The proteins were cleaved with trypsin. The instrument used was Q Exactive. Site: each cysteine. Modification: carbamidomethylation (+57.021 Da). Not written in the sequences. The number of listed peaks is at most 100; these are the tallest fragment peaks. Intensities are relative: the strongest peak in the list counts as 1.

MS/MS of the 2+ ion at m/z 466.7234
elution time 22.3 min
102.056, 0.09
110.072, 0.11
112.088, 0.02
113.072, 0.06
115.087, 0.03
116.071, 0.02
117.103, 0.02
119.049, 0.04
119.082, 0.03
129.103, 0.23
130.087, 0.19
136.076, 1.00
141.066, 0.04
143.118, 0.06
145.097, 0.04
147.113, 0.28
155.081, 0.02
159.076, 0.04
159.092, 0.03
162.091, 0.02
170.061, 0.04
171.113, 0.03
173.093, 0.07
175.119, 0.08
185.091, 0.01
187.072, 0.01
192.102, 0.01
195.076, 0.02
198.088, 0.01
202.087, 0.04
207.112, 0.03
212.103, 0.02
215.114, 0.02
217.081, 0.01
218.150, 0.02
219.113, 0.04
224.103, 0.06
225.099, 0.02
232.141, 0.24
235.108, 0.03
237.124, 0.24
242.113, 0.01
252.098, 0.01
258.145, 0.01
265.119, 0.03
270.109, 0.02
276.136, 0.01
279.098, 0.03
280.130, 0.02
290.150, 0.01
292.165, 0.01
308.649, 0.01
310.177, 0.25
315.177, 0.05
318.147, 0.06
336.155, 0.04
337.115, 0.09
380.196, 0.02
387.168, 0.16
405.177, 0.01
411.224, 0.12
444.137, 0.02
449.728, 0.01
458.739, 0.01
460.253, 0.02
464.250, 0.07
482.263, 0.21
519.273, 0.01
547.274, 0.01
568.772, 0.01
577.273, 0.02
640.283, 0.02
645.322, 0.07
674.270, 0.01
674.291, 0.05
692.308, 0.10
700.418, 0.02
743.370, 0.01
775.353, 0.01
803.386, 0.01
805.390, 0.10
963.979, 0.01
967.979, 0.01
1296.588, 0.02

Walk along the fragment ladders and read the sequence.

With a charge of 2+, the precursor at m/z 466.7234 amounts to 931.432 Da as a neutral molecule.

The y series goes from the C-terminus, and its starting value is water plus a proton (19.018):
y1 147.113: +128.095 = K
y2 310.177: +163.064 = Y
y3 411.224: +101.047 = T
y4 482.263: +71.039 = A
y5 645.322: +163.059 = Y
Final y -> MH+: 287.12 = possibly T + W (order not shown)

Combined: [287.12 Da]YATYK. These steps give only the mass of each gap.

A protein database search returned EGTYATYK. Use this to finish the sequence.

EGT weighs 287.112, for the gap of 287.12.
The whole peptide comes to 931.429 Da, against 931.432 measured.

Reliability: 0.99
Peak identities: 102.056 = a1+, 129.103 = y1-H2O+, 130.087 = y1-NH3+, 136.076 = imm(Y), 145.097 = int(AT-CO), 147.113 = y1+, 155.081 = int(AT-H2O), 159.076 = a2+, 173.093 = int(AT), 187.072 = b2+, 207.112 = int(YA-CO), 235.108 = int(YA), 237.124 = int(TY-CO), 265.119 = int(TY), 270.109 = b3-H2O+, 292.165 = y2-H2O+, 310.177 = y2+, 318.147 = int(TYA-H2O), 336.155 = int(TYA), 411.224 = y3+, 464.250 = y4-H2O+, 482.263 = y4+, 645.322 = y5+